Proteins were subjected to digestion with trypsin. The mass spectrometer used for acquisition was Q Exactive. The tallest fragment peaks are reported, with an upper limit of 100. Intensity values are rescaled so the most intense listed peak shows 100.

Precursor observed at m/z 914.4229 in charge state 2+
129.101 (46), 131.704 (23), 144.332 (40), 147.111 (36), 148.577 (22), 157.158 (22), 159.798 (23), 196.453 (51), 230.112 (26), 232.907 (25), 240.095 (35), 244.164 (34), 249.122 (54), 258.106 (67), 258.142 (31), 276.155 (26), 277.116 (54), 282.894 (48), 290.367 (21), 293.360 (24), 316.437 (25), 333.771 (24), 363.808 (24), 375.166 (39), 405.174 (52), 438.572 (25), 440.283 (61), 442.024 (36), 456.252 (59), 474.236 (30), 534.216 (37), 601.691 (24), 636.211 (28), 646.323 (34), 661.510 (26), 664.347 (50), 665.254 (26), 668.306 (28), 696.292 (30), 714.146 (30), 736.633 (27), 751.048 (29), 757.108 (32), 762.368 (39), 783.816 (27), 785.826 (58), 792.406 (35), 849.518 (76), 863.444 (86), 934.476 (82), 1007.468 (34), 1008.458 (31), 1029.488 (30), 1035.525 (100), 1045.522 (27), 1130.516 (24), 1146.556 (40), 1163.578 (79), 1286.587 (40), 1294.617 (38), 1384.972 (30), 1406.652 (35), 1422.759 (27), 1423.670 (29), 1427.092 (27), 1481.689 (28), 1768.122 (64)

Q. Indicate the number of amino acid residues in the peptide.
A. It contains 16 residues.

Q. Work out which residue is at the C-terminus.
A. That is lysine (K).

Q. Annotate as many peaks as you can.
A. 147.111 -> y1; 276.155 -> y2; 664.347 -> y6; 792.406 -> y7; 863.444 -> y8; 934.476 -> y9; 1035.525 -> y10; 1163.578 -> y11; 1294.617 -> y12; 1423.670 -> y13; 277.116 -> b2; 405.174 -> b3; 534.216 -> b4; 665.254 -> b5; 129.101 -> y1-H2O; 258.142 -> y2-H2O; 1146.556 -> y11-NH3; 1406.652 -> y13-NH3; 249.122 -> a2

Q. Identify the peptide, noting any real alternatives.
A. FEQEMQTAAQSSTLEK
Posterior probability: 0.99
Could also be: none

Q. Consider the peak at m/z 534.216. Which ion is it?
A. m/z 534.216 is due to b4, that is, the first 4 residues (FEQE), charge 1+.

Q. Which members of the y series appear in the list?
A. y1, y2, y6, y7, y8, y9, y10, y11, y12 and y13.

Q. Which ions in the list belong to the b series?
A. b2, b3, b4 and b5.

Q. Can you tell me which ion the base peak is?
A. That peak, m/z 1035.525, is y10: the last 10 residues (TAAQSSTLEK), charge 1+.